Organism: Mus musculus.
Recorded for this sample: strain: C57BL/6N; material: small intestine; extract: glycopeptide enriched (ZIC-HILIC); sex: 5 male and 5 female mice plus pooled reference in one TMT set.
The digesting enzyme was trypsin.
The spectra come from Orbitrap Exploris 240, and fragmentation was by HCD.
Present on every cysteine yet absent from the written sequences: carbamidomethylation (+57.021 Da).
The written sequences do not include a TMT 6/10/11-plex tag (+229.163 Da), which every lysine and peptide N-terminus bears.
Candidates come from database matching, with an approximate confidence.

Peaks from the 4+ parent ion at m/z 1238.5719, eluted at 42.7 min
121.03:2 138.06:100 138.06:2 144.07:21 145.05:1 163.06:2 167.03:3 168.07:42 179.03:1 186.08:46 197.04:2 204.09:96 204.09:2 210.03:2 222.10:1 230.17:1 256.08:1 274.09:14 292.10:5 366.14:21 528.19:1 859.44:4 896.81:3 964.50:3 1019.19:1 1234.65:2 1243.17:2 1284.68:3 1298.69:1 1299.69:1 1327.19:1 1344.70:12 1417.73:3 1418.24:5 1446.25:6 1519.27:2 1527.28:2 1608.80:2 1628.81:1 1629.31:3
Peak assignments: -
Candidate peptides: unknown
Observed mass: 4950.258 Da